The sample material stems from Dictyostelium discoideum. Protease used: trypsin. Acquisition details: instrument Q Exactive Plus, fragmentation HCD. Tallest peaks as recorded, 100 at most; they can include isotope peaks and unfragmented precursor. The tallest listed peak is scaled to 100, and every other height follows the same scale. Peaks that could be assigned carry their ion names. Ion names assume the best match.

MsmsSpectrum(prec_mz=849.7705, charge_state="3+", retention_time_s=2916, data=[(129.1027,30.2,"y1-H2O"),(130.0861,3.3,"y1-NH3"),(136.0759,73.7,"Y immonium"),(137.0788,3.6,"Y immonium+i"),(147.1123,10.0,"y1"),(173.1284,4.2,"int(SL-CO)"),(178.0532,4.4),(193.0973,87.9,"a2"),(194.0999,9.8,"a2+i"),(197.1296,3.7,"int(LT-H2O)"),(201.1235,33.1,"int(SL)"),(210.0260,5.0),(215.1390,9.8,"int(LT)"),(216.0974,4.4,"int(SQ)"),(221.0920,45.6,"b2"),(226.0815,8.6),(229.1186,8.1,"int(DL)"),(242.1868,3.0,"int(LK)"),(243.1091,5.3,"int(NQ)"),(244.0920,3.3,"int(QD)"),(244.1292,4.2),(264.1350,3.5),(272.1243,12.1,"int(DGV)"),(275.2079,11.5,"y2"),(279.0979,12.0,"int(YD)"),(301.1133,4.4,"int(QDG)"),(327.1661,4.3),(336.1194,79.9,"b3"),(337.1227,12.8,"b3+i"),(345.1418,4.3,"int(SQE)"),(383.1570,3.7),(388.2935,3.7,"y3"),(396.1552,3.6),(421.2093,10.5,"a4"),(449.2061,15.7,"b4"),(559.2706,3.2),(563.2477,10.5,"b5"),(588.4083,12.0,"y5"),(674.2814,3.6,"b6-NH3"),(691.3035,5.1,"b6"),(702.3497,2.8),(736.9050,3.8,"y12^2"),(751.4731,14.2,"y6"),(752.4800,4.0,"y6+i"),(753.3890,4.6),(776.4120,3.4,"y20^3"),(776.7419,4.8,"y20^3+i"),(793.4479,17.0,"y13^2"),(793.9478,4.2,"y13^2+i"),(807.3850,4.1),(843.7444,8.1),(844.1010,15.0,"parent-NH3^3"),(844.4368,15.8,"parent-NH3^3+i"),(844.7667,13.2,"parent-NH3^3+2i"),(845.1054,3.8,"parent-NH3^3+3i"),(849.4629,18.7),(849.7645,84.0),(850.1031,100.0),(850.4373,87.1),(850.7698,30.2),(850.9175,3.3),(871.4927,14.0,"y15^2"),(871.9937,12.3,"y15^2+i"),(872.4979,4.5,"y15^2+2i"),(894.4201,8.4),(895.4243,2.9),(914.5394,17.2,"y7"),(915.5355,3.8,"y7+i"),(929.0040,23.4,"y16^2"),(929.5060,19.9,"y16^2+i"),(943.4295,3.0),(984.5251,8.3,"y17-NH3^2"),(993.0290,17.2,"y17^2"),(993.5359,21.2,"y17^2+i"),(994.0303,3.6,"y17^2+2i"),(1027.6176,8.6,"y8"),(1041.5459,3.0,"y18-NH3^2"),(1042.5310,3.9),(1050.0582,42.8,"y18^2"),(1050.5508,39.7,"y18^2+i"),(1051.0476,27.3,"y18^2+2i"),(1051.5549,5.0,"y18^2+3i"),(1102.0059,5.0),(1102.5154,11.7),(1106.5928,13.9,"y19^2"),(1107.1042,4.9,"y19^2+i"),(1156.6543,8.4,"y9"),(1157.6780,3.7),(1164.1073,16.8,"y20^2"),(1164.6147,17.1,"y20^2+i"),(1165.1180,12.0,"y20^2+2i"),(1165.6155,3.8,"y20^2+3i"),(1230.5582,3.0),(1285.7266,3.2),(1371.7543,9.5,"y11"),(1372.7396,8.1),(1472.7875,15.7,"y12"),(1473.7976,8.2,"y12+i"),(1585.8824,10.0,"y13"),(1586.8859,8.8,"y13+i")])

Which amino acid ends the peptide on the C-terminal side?
Lysine, i.e. K.

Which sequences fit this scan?
GYDLNQDGVLTSQEIYYSLLKK
Chance of being right: 99%